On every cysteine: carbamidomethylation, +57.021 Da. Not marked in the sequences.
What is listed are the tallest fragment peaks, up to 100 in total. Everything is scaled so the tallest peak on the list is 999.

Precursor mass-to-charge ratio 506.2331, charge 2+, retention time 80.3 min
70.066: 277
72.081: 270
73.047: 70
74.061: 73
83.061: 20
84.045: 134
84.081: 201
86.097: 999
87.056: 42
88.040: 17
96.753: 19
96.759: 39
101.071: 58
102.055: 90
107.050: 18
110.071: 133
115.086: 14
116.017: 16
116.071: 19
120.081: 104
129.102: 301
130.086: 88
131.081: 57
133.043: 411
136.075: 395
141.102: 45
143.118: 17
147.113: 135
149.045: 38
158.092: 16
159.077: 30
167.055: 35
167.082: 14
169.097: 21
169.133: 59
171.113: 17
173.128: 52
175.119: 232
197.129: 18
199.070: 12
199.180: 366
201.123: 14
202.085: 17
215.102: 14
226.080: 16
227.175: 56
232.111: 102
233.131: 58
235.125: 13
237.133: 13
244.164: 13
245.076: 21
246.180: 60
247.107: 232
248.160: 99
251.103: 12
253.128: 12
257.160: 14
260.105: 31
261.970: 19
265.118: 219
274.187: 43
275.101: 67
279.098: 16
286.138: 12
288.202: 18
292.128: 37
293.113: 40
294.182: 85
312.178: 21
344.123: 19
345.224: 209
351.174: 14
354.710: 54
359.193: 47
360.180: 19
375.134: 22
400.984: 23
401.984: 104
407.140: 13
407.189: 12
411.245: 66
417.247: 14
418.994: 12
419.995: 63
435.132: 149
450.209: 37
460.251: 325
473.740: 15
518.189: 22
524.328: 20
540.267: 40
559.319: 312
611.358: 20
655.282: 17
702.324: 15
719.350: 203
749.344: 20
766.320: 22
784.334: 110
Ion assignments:
m/z 72.081: Imm-V
m/z 84.045: Imm-E-18
m/z 88.040: Imm-D
m/z 102.055: a1
m/z 133.043: Imm-C(cam)
m/z 136.075: Imm-Y
m/z 158.092: y1-17
m/z 175.119: y1
m/z 257.160: y2-17
m/z 265.118: a2
m/z 274.187: y2
m/z 275.101: b2-18
m/z 286.138: internal VDA
m/z 293.113: b2
m/z 345.224: y3
m/z 351.174: y6-18^2+
m/z 360.180: y6^2+
m/z 375.134: internal CVD
m/z 435.132: b3-18
m/z 460.251: y4
m/z 559.319: y5
m/z 702.324: y6-17
m/z 719.350: y6
Sequences that fit:
1) EYCVDAVR 99%
Mods: only the fixed ones
Elemental formula: C42H66N12O15S
Calculated monoisotopic mass: 1010.4491 Da
Precursor mass error: +2.5 ppm
Backbone bonds with an ion: 6 of 7
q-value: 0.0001
From protein: Stereocilin LRR domain-containing protein (TRIADDRAFT_63672, B3RPN8)
Residues: 654-661
Neutral mass: 1010.452 Da
Residues the ladder does not order: E1-Y2

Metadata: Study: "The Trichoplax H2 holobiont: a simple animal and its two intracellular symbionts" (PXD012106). In terms of species, the sample is from Trichoplax sp. H2. Sample conditions: material: whole animals. The peptides result from digestion with trypsin. The spectra come from Q Exactive, and fragmentation was by HCD.